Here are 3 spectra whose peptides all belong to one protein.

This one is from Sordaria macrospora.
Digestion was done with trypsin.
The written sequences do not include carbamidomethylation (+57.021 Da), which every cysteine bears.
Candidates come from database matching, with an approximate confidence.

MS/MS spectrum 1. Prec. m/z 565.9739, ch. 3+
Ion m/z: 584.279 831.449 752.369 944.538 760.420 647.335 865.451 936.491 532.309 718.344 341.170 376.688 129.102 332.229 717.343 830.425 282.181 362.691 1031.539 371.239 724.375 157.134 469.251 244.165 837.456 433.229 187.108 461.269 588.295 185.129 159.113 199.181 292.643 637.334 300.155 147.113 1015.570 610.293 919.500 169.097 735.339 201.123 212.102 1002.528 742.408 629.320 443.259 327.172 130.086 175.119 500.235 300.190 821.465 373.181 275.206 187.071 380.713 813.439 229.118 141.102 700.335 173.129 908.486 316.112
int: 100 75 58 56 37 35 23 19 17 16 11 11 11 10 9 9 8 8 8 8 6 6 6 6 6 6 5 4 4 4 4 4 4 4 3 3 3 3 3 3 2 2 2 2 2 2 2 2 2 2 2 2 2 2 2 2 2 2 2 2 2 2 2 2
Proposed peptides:
1) DTRPNPALALDAEGKK - 99%
Peaks accounted for: 584.279 [b5], 831.449 [y8], 752.369 [b7], 944.538 [y9], 760.420 [y7], 647.335 [y6], 865.451 [b8], 936.491 [b9], 532.309 [y5], 341.170 [b6++], 376.688 [b7++], 129.102 [y1-H2O], 332.229 [y3], 282.181 [int PAL], 724.375 [a7], 157.134 [int AL-CO], 469.251 [int TRPN], 837.456 [a8], 433.229 [b8++], 461.269 [y4], 185.129 [int AL], 292.643 [b5++], 300.155 [int ALD], 147.113 [y1], 1015.570 [y10], 169.097 [int PA], 735.339 [b7-NH3], 201.123 [int LD-CO], 212.102 [int PN], 742.408 [y7-H2O], 629.320 [y6-H2O], 443.259 [y4-H2O], 130.086 [y1-NH3], 373.181 [b3], 275.206 [y2], 187.071 [int DA], 380.713 [y7++], 813.439 [y8-H2O], 229.118 [int LD], 141.102 [int PA-CO], 316.112 [int DAE]
Likely co-fragmented peptide: VSIIEESQPK, 2+, precursor 565.31. Ions: 187.108 [b2], 244.165 [y2], 300.190 [b3], 588.295 [y5], 717.343 [y6], 830.425 [y7]

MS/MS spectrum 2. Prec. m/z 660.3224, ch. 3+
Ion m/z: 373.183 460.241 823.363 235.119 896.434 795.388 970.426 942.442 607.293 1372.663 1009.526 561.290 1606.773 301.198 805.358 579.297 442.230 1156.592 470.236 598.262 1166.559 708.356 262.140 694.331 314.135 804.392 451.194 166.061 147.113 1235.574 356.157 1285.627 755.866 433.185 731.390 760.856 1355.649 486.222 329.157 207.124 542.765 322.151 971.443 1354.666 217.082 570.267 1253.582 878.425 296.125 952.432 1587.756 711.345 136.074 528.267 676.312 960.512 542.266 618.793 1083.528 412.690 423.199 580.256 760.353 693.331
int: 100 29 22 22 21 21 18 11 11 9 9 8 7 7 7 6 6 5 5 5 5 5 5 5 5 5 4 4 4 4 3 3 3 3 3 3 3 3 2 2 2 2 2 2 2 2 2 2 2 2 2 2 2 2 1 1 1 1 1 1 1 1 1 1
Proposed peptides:
1) RTDPHSEFLTSFTPTDK - 99%
Peaks accounted for: 373.183 [b3], 460.241 [y4], 823.363 [b7], 235.119 [int PH], 896.434 [y8], 795.388 [y7], 970.426 [b8], 942.442 [a8], 607.293 [b5], 1372.663 [y12], 1009.526 [y9], 561.290 [y5], 1606.773 [y14], 805.358 [b7-H2O], 579.297 [a5], 442.230 [y4-H2O], 1156.592 [y10], 470.236 [b4], 598.262 [int PHSEF], 1166.559 [b10-H2O], 708.356 [y6], 262.140 [y2], 694.331 [b6], 314.135 [int TDP], 451.194 [int TDPH], 147.113 [y1], 356.157 [b3-NH3], 1285.627 [y11], 1355.649 [y12-NH3], 207.124 [int PH-CO], 322.151 [int PHS], 1354.666 [y12-H2O], 217.082 [int TD], 1253.582 [b11-H2O], 878.425 [y8-H2O], 296.125 [int TDP-H2O], 952.432 [b8-H2O], 711.345 [int PHSEFL], 676.312 [b6-H2O], 542.266 [b9++], 1083.528 [b9], 760.353 [b13++]

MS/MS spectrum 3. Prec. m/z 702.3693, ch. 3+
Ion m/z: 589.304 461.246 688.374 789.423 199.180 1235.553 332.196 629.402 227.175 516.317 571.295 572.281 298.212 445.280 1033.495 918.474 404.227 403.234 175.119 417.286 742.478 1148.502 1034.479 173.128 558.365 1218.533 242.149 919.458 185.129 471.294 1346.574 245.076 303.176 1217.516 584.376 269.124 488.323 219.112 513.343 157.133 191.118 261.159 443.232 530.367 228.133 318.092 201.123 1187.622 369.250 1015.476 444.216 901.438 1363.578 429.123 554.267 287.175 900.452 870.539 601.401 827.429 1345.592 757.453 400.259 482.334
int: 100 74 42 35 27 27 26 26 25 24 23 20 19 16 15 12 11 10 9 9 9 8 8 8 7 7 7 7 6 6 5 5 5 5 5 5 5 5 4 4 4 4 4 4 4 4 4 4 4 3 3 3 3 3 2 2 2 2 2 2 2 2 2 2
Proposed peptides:
1) LLAFLALQSDDETVQGTQR - 99%
Peaks accounted for: 589.304 [y5], 461.246 [y4], 688.374 [y6], 789.423 [y7], 199.180 [a2], 1235.553 [y11], 332.196 [int LAF], 629.402 [b6], 227.175 [b2], 571.295 [y5-H2O], 572.281 [y5-NH3], 298.212 [b3], 445.280 [b4], 1033.495 [y9], 918.474 [y8], 404.227 [y3], 403.234 [int AFLA], 175.119 [y1], 417.286 [a4], 742.478 [b7], 1148.502 [y10], 173.128 [int TV-CO], 558.365 [b5], 1218.533 [y11-NH3], 242.149 [int LQ], 185.129 [int LA], 1346.574 [y12-NH3], 245.076 [int DE], 303.176 [y2], 219.112 [int AF], 157.133 [int LA-CO], 191.118 [int AF-CO], 261.159 [int FL], 443.232 [y4-H2O], 530.367 [a5], 228.133 [int VQ], 318.092 [int SDD], 201.123 [int TV], 1187.622 [b11], 1015.476 [y9-H2O], 444.216 [y4-NH3], 901.438 [y8-NH3], 900.452 [y8-H2O], 870.539 [b8], 1345.592 [y12-H2O]

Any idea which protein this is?
FAD synthase (SMACR_04888, A0A8S8ZGE1).

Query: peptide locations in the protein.
LLAFLALQSDDETVQGTQR (70-88), RTDPHSEFLTSFTPTDK (207-223), DTRPNPALALDAEGKK (269-284).

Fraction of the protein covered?
They account for 52 of the protein's 303 residues (17%).